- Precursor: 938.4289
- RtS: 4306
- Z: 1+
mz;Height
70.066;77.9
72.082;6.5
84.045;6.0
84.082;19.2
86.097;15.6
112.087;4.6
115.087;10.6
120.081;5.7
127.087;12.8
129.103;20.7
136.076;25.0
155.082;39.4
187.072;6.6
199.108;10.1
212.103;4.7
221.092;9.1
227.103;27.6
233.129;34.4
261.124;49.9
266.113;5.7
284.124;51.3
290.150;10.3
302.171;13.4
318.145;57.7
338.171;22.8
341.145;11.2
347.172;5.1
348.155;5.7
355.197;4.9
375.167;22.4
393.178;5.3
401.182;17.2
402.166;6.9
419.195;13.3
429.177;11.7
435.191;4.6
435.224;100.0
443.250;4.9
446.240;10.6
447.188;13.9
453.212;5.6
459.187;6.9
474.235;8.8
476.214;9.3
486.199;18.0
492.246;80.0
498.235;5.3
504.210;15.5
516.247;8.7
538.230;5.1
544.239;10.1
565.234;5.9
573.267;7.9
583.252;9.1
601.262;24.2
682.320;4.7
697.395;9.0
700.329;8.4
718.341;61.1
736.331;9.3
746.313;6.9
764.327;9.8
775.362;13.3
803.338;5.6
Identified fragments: 338.17 y3 +YGV; 435.22 y4 +P; 492.25 y5 +G; 718.34 y7 +PE; 775.36 y8 +G; 221.09 b2 +YG; 318.15 b3 +P; 447.19 b4 +E; 504.21 b5 +G; 601.26 b6 +P; 764.33 b7 +Y; 700.33 y7-H2O; 429.18 b4-H2O; 486.20 b5-H2O; 583.25 b6-H2O; 746.31 b7-H2O; 803.34 b8-H2O; 290.15 a3; 419.20 a4; 476.21 a5; 573.27 a6; 736.33 a7; 127.09 int(GP-CO); 155.08 int(GP); 187.07 int(EG); 199.11 int(PE-CO); 227.10 int(PE); 233.13 int(PY-CO); 261.12 int(PY); 266.11 int(GPE-H2O); 284.12 int(GPE); 341.15 int(GPEG); 375.17 int(GPYG); 544.24 int(PEGPY); 70.07 imm(P); 72.08 imm(V); 84.05 imm(E-H2O); 136.08 imm(Y)
Assignment: YGPEGPYGV (prob. 99%)
Mods: none
Formula: C44H59N9O14
Calculated monoisotopic mass: 937.4181 Da
Error: +3.7 ppm
Backbone bonds with an ion: 7 of 8
Species: Homo sapiens
Measured neutral mass: 937.422 Da
Residues whose order the peaks leave open: G8-V9

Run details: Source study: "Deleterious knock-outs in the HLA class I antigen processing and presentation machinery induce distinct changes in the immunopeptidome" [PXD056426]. The sample was taken from Homo sapiens. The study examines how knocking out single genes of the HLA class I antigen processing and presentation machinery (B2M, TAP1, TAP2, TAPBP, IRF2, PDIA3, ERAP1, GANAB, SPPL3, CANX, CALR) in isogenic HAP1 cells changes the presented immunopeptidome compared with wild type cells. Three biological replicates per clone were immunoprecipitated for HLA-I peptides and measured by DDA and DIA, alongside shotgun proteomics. The peptides were not produced by a protease digestion step. Spectra from Q Exactive HF, fragmentation method HCD.